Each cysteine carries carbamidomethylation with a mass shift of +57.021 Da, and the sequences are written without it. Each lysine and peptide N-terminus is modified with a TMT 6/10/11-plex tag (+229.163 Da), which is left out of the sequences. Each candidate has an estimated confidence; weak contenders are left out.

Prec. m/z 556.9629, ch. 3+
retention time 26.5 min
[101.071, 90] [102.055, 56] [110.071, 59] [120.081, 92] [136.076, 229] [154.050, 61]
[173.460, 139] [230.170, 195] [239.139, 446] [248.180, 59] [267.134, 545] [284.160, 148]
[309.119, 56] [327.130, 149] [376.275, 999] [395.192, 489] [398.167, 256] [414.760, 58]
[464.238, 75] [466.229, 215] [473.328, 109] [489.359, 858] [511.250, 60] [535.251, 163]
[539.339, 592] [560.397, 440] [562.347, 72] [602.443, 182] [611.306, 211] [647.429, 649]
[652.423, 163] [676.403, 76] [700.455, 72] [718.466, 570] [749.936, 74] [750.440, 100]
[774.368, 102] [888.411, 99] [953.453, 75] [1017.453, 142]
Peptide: M[Oxidation]SFYNELYK
Match probability: 99%
Modified residues: oxidation on M1
Formula: C72[13C]8H119N13[15N]2O21S
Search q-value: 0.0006
Protein: Nucleoporin NUP188 (NUP188, Q5SRE5)
Protein positions: 471-479
Protein's organism: Homo sapiens
Matched peaks: y1 376.275, y2 539.339, y3 652.423, b2 464.238, b3 611.306, b4 774.368, b5 888.411, b6 1017.453, b6-CH4SO 953.453, imm(E) 102.055, imm(F) 120.081, imm(Y) 136.076, cleaved tag 230.170

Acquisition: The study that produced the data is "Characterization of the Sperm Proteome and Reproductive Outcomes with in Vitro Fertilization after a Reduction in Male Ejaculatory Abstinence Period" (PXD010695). The analysed material came from Homo sapiens. The study asks why semen from a short ejaculatory abstinence gives better sperm quality and IVF outcomes. Normal men gave a semen sample after 3–7 days of abstinence and a second one after 1–3 hours, and sperm proteomes and protein lysine modifications were compared between the two abstinence periods. Experimental condition: material: sperm from semen; clinical group: normal. Enzyme used for proteolysis: trypsin. Acquisition details: instrument Orbitrap Fusion, fragmentation HCD.